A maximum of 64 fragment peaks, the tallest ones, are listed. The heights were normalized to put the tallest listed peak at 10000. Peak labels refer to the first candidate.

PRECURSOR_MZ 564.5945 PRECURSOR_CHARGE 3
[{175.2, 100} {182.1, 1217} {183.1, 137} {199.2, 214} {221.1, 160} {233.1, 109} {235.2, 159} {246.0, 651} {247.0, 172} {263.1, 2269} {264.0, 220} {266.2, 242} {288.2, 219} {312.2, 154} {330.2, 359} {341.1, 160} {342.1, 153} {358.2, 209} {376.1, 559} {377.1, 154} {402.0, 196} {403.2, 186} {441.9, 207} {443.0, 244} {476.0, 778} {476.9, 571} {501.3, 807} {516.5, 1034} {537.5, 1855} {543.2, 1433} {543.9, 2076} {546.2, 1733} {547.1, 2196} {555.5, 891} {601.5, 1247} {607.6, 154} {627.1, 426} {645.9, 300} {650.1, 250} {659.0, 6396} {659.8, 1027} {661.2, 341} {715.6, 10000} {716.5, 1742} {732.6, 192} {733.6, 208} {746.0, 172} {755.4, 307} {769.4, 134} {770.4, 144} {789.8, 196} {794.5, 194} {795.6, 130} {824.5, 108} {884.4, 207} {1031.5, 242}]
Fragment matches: 263.1: b2 | 288.2: y2 | 358.2: b3-H2O | 376.1: b3 | 377.1: b3 M+1 | 443.0: y7^2+ | 516.5: y8^2+ | 601.5: y10^2+ | 659.0: y11^2+ | 661.2: b6 | 715.6: y12^2+ | 755.4: y6 | 884.4: y7 | 1031.5: y8
Match: DM[Oxidation]IDAVFEQDSHLR (prob. 0.99)
Formula: C71H110N20O26S
Explained intensity: 51%
Bond coverage: 7 of 13
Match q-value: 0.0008
Source protein: Transcription regulatory protein SNF6 (SNF6, P18888)
Residues: 185-198
Protein's organism: Saccharomyces cerevisiae
Observed mass: 1690.762 Da
Residues the ladder does not order: D1-M2, A5-V6, Q9-H12, L13-R14

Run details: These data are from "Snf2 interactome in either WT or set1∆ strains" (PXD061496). Organism: Saccharomyces cerevisiae. Enzymatic digestion was performed using trypsin. Acquired on Orbitrap Fusion. Low-resolution MS/MS; allow 0.5 m/z on fragment masses.